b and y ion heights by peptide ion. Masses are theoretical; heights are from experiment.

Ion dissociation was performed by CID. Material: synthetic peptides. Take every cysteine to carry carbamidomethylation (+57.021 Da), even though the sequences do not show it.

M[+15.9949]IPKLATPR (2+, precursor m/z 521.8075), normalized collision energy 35
175.119 (1%) <y1+>
222.632 (1%) <y4++>
243.641 (1%) <b4++>
261.127 (10%) <b2+>
272.172 (2%) <y2+>
279.174 (1%) <y5++>
300.183 (1%) <b5++>
335.701 (1%) <b6++>
343.221 (1%) <y6++>
358.180 (1%) <b3+>
373.219 (4%) <y3+>
391.748 (61%) <y7++>
434.752 (1%) <b8++>
444.257 (9%) <y4+>
448.290 (2%) <y8++>
486.274 (2%) <b4+>
557.341 (16%) <y5+>
599.359 (3%) <b5+>
670.396 (1%) <b6+>
685.436 (3%) <y6+>
771.443 (1%) <b7+>
782.488 (100%) <y7+>
868.496 (1%) <b8+>
895.572 (1%) <y8+>

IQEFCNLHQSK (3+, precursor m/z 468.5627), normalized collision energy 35
147.113 (2%) <y1+>
181.605 (1%) <y3++>
234.145 (6%) <y2+>
242.150 (64%) <b2+>
250.135 (3%) <y4++>
306.677 (2%) <y5++>
362.203 (10%) <y3+>
363.698 (5%) <y6++>
371.193 (14%) <b3+>
443.714 (19%) <y7++>
499.262 (22%) <y4+>
585.772 (1%) <b9++>
612.346 (5%) <y5+>
629.288 (13%) <b10++>
645.798 (100%) <y10++>
678.292 (1%) <b5+>
726.389 (7%) <y6+>
792.334 (5%) <b6+>
886.420 (4%) <y7+>
905.419 (1%) <b7+>
1033.488 (1%) <y8+>
1042.477 (1%) <b8+>
1162.531 (1%) <y9+>

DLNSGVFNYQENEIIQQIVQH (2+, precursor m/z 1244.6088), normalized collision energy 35
383.204 (14%) <y3+>
430.193 (1%) <b4+>
487.215 (2%) <b5+>
496.288 (19%) <y4+>
586.283 (10%) <b6+>
611.333 (1%) <y10++>
624.346 (23%) <y5+>
733.352 (12%) <b7+>
752.405 (48%) <y6+>
821.415 (1%) <y13++>
847.394 (9%) <b8+>
865.489 (100%) <y7+>
878.437 (6%) <y14++>
951.971 (5%) <y15++>
978.573 (41%) <y8+>
1001.505 (4%) <y16++>
1010.458 (23%) <b9+>
1030.016 (8%) <y17++>
1073.532 (26%) <y18++>
1107.616 (39%) <y9+>
1130.553 (28%) <y19++>
1138.516 (19%) <b10+>
1187.095 (22%) <y20++>
1221.659 (68%) <y10+>
1267.559 (8%) <b11+>
1350.701 (50%) <y11+>
1381.602 (9%) <b12+>
1478.760 (58%) <y12+>
1510.645 (18%) <b13+>
1623.729 (38%) <b14+>
1641.823 (49%) <y13+>
1736.813 (33%) <b15+>
1755.866 (55%) <y14+>
1864.871 (15%) <b16+>
1902.934 (51%) <y15+>
1992.930 (7%) <b17+>

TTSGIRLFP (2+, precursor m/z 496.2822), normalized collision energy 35
203.103 (14%) <b2+>
263.139 (7%) <y2+>
290.135 (1%) <b3+>
308.674 (1%) <b6++>
323.208 (1%) <y5++>
347.156 (2%) <b4+>
365.216 (5%) <b7++>
376.223 (2%) <y3+>
395.235 (6%) <y7++>
438.751 (54%) <b8++>
445.758 (1%) <y8++>
460.240 (4%) <b5+>
532.324 (7%) <y4+>
616.341 (5%) <b6+>
645.408 (3%) <y5+>
702.430 (8%) <y6+>
729.425 (14%) <b7+>
789.462 (37%) <y7+>
876.494 (100%) <b8+>
890.509 (1%) <y8+>

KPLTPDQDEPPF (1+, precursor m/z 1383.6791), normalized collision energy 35
440.287 (2%) <b4+>
489.234 (1%) <y4+>
537.340 (1%) <b5+>
604.261 (1%) <y5+>
652.366 (15%) <b6+>
732.320 (2%) <y6+>
780.425 (3%) <b7+>
847.347 (1%) <y7+>
895.452 (40%) <b8+>
944.400 (17%) <y8+>
1024.495 (100%) <b9+>
1045.447 (16%) <y9+>
1121.547 (5%) <b10+>
1158.531 (18%) <y10+>
1218.600 (4%) <b11+>
1255.584 (9%) <y11+>

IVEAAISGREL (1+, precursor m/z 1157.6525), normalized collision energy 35
342.202 (1%) <b3+>
413.239 (3%) <b4+>
417.246 (1%) <y3+>
474.267 (3%) <y4+>
484.277 (9%) <b5+>
561.299 (5%) <y5+>
597.361 (4%) <b6+>
674.383 (3%) <y6+>
684.393 (1%) <b7+>
745.420 (5%) <y7+>
816.457 (94%) <y8+>
897.515 (31%) <b9+>
945.500 (5%) <y9+>
1026.558 (29%) <b10+>
1044.568 (100%) <y10+>

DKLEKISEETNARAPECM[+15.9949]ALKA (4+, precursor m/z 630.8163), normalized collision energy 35
218.150 (5%) <y2+>
243.150 (2%) <b6+++>
244.129 (6%) <b2+>
272.160 (1%) <b7+++>
275.157 (1%) <y5++>
315.175 (2%) <b8+++>
331.234 (2%) <y3+>
355.172 (4%) <y6++>
357.213 (5%) <b3+>
358.189 (2%) <b9+++>
364.221 (3%) <b6++>
388.195 (1%) <y10+++>
402.271 (2%) <y4+>
411.874 (2%) <y11+++>
419.694 (1%) <y7++>
449.888 (3%) <y12+++>
453.565 (2%) <b12+++>
468.220 (7%) <y8++>
472.258 (4%) <b8++>
483.571 (3%) <y13+++>
486.256 (9%) <b4+>
505.598 (4%) <b13+++>
529.278 (7%) <b14+++>
536.780 (4%) <b9++>
549.307 (6%) <y5+>
569.599 (7%) <y15+++>
581.789 (10%) <y10++>
587.304 (34%) <b10++>
598.610 (21%) <y16+++>
604.643 (24%) <b16+++>
614.351 (51%) <b5+>
617.308 (19%) <y11++>
636.305 (3%) <y17+++>
644.325 (3%) <b11++>
657.986 (10%) <b17+++>
674.329 (23%) <y12++>
679.003 (19%) <y18+++>
679.844 (13%) <b12++>
706.998 (19%) <b18+++>
709.337 (12%) <y6+>
722.017 (23%) <y19+++>
724.853 (26%) <y13++>
727.435 (4%) <b6+>
730.677 (17%) <b19+++>
757.894 (9%) <b13++>
759.712 (100%) <y20+++>
789.374 (29%) <y14++>
793.413 (10%) <b14++>
802.410 (7%) <y21+++>
814.467 (5%) <b7+>
838.380 (5%) <y7+>
853.895 (15%) <y15++>
897.411 (29%) <y16++>
906.460 (6%) <b16++>
935.432 (2%) <y8+>
943.509 (2%) <b8+>
953.953 (7%) <y17++>
986.476 (6%) <b17++>
1006.470 (1%) <y9+>
1059.993 (2%) <b18++>
1072.552 (2%) <b9+>
1082.522 (1%) <y19++>
1095.512 (16%) <b19++>
1152.054 (1%) <b20++>
1162.571 (1%) <y10+>
1173.600 (1%) <b10+>
1216.101 (1%) <b21++>
1233.608 (1%) <y11+>
1514.781 (1%) <b13+>
1577.741 (1%) <y14+>

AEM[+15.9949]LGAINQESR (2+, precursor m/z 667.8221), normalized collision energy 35
201.087 (2%) <b2+>
262.151 (30%) <y2+>
348.122 (24%) <b3+>
391.194 (18%) <y3+>
409.212 (2%) <y7++>
461.206 (18%) <b4+>
494.265 (2%) <y9++>
518.228 (18%) <b5+>
519.252 (19%) <y4+>
567.782 (68%) <y10++>
589.265 (42%) <b6+>
632.304 (11%) <y11++>
633.295 (100%) <y5+>
702.349 (54%) <b7+>
746.379 (77%) <y6+>
816.392 (12%) <b8+>
817.416 (40%) <y7+>
874.438 (88%) <y8+>
944.451 (11%) <b9+>
987.522 (38%) <y9+>
1073.493 (10%) <b10+>
1134.557 (4%) <y10+>
1160.525 (5%) <b11+>